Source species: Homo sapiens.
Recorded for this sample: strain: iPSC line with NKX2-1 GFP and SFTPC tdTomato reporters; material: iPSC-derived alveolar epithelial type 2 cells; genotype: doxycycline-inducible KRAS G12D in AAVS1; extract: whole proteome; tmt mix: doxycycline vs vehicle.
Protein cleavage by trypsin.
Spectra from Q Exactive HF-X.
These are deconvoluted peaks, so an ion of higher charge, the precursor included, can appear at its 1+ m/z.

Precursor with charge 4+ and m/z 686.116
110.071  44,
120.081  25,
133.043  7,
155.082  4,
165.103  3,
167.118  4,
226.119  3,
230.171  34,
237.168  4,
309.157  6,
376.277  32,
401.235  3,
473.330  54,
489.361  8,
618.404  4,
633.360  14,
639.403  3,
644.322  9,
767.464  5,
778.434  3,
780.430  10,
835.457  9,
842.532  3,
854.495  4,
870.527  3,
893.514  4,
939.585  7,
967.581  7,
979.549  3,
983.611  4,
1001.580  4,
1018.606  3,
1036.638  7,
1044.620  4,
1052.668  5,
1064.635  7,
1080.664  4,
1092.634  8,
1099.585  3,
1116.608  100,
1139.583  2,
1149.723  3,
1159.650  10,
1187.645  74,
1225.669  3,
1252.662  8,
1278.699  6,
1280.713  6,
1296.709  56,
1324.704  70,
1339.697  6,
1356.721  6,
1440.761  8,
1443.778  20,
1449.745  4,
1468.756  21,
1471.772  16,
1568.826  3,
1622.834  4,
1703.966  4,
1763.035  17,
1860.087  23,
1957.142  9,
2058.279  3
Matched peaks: y1 +K[TMT6plex] = 376.277 | y2 +I = 489.361 | y3 +E = 618.404 | y4 +C[Carbamidomethyl] = 778.434 | y5 +G = 835.457 | b4 = 979.549 | b5 +L = 1092.634 | b6 +C[Carbamidomethyl] = 1252.662 | b7 +S = 1339.697 | y12-H2O = 1471.772 | b8-H2O = 1449.745 | a5 = 1064.635 | C(cam) immonium = 133.043 | tag ion = 230.171
Assignment: [TMT6plex]-MK[TMT6plex]C[Carbamidomethyl]TLC[Carbamidomethyl]SQPGATIGC[Carbamidomethyl]EIK[TMT6plex] (probable, 90%)
Modified residues: a TMT 6/10/11-plex tag on the N-terminus, a TMT 6/10/11-plex tag on K2, carbamidomethylation on C3, carbamidomethylation on C6, carbamidomethylation on C15 and a TMT 6/10/11-plex tag on K18
Elemental formula: C107[13C]12H204N27[15N]3O34S4
Explained intensity: 18%
Cleavages seen: 9 of 17
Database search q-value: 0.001
From protein: PHD finger protein 6 (PHF6, Q8IWS0)
Species: Homo sapiens